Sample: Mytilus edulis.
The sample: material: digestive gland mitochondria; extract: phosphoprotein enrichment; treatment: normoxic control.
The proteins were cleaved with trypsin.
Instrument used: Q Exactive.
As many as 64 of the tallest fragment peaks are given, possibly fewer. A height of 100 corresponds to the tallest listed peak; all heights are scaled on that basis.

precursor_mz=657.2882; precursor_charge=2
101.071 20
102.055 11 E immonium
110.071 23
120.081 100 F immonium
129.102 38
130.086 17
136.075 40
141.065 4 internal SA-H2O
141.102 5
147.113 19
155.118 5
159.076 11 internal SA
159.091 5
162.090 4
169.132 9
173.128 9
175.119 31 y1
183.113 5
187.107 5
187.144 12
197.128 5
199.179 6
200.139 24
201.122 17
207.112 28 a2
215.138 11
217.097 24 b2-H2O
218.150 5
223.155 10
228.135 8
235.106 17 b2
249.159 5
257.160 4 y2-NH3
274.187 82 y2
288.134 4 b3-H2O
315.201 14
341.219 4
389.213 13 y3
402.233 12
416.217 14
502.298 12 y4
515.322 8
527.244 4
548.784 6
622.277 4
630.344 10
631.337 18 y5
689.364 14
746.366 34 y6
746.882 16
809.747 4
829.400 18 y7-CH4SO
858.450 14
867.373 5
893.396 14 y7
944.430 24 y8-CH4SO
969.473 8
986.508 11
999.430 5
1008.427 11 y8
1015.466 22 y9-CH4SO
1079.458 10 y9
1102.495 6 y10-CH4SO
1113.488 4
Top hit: FSADM(ox)DEIDVR
Estimated confidence: confident
PTMs: oxidation on M5
Calculated monoisotopic mass: 1312.5605 Da
Protein's organism: Mytilus edulis
Probably mixed in: LSQQDLDISPAK [z=2] - y1 147.113, b2 201.122, y2 218.150, y3 315.201, y4 402.233, y6 630.344, y8 858.450, y9 986.508